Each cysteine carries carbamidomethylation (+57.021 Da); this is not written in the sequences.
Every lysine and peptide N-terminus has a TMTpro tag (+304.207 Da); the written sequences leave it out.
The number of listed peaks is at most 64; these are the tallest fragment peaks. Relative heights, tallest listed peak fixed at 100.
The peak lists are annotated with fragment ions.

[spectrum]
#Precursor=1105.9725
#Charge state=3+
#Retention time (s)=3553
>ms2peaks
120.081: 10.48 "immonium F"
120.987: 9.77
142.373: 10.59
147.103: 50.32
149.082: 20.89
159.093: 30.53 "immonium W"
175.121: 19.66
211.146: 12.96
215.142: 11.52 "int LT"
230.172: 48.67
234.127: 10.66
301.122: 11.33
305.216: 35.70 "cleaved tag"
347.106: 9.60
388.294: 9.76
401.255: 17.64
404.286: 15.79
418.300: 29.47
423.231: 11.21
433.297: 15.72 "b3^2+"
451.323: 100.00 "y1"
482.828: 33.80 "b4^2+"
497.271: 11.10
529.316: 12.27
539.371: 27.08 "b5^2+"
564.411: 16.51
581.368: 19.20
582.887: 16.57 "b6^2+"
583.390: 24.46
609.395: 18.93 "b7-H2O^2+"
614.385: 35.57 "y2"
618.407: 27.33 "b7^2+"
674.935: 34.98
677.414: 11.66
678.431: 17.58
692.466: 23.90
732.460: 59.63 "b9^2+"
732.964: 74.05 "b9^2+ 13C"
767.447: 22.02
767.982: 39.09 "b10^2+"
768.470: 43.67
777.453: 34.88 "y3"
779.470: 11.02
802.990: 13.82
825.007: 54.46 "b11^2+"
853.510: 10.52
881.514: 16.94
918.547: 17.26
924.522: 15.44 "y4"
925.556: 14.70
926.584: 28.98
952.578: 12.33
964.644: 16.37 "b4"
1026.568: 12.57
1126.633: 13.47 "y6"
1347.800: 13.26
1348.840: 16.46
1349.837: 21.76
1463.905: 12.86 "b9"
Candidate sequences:
1. KGAVISALDANWLELTTFYYK, probability 99%
Modifications: only the fixed ones; Formula: C138[13C]21H246N28[15N]6O41; Error: +6.6 ppm; Bond coverage: 13 of 20; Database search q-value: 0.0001; Protein: Raftlin-2 (Rftn2, Q8CHX7); Precursor neutral mass: 3314.896 Da

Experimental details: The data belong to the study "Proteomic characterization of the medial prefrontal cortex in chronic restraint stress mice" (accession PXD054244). Sample: Mus musculus. Conditions of this sample: material: medial prefrontal cortex. Proteins were proteolysed with trypsin. Tandem mass spectra were obtained on Orbitrap Fusion Lumos.